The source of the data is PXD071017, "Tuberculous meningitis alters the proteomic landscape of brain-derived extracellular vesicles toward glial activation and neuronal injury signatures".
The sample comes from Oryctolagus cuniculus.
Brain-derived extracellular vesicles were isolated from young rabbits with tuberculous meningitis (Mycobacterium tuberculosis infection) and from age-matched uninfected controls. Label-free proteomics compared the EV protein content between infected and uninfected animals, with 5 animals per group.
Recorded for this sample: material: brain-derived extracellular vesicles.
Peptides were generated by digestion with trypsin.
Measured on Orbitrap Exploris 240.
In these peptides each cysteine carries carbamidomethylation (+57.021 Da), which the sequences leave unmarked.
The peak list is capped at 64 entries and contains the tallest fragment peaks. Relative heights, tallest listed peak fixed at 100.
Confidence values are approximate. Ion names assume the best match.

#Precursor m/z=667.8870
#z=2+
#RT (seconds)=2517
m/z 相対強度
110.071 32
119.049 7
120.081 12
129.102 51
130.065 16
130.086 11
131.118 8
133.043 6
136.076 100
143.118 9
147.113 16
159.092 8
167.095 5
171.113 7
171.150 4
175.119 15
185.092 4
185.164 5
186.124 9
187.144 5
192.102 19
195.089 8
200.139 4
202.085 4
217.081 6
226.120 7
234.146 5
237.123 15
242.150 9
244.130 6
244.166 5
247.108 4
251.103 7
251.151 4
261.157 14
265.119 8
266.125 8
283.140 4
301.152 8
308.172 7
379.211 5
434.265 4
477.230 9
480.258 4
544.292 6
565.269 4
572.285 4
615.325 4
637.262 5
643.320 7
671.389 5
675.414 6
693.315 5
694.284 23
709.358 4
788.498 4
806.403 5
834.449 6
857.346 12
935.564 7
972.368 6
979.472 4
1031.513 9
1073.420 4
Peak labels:
147.113 → y1 +K
234.146 → y2 +S
434.265 → y4 +TV
675.414 → y6 +IQ
788.498 → y7 +I
935.564 → y8 +F
186.124 → b2 +GK
301.152 → b3 +D
129.102 → y1-18
130.086 → y1-17
283.140 → b3-18
120.081 → immonium F
Best candidate: GKDVFIIQTVSK
Assignment confidence: good, 90%
Mods: none; Elemental formula: C61H103N15O18; Cleavages seen: 8 of 11; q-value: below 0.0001; Source protein: Phosphoribosyl pyrophosphate synthase-associated protein 2 (PRPSAP2, A0A5F9C0T9); Residues: 69-80; Species: Oryctolagus cuniculus; Order taken from the database: G1-K2, I7-Q8, T9-V10
Probable second peptide in the scan: YTIGHAWTTDYGCSENK (3+, m/z 668.29): y2 261.157, b2 265.119, y4 477.230, b5 572.285, y5 637.262, b6 643.320, y6 694.284, y7 857.346, y9 1073.420